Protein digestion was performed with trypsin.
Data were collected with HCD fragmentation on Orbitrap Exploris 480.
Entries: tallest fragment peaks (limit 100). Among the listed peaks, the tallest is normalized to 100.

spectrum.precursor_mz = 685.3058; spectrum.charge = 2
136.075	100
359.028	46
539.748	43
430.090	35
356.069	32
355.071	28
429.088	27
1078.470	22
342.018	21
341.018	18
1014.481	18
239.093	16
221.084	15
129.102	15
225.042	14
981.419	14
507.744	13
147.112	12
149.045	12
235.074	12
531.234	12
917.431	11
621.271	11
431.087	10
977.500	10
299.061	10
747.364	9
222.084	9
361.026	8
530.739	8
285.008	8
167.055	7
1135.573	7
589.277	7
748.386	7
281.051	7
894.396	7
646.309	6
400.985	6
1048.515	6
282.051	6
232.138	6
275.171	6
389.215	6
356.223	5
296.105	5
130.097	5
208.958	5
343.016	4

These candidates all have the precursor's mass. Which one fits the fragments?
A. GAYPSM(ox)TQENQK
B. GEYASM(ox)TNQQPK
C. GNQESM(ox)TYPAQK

A fits best. Totals of matched b and y ions: 10 for A, 1 for B and 2 for C.

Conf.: 0.99
Peak annotations: 129.102 = y1-H2O; 136.075 = immonium Y; 147.112 = y1; 275.171 = y2; 389.215 = y3; 507.744 = y9-CH4SO^2+; 530.739 = y9-H2O^2+; 531.234 = y9-NH3^2+; 539.748 = y9^2+; 589.277 = y10-CH4SO^2+; 621.271 = y10^2+; 646.309 = y5; 747.364 = y6; 894.396 = y7; 917.431 = y8-CH4SO; 981.419 = y8; 1014.481 = y9-CH4SO; 1078.470 = y9